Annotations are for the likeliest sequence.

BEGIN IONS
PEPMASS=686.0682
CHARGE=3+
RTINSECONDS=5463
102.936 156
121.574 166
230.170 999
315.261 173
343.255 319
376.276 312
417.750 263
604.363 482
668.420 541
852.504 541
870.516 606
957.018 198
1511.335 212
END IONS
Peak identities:
* 376.276 = y1+ +K(tmt)
* 604.363 = y3+ +NN
* 343.255 = b1+ +(tmt)-I
* 668.420 = b4+ +PLD
* 870.516 = b6+ +TT
* 852.504 = b6-H2O+
* 315.261 = a1+
* 230.170 = whole tag
Possible sequences: {"(tmt)-IPLDTTLLDLQNNK(tmt)": "highly likely, 90%"}
Modified residues: a TMT 6/10/11-plex tag on the N-terminus and a TMT 6/10/11-plex tag on K14; Chemical formula: C86[13C]8H160N20[15N]2O28; Mass error: -7.5 ppm; Backbone bonds with an ion: 5 of 13; From protein: Decorin (dcn, Q803T1); Location: 91-104

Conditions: This one is from Danio rerio. The sample: material: testis; time: 21 days exposure. Protease: trypsin. Acquired on Q Exactive.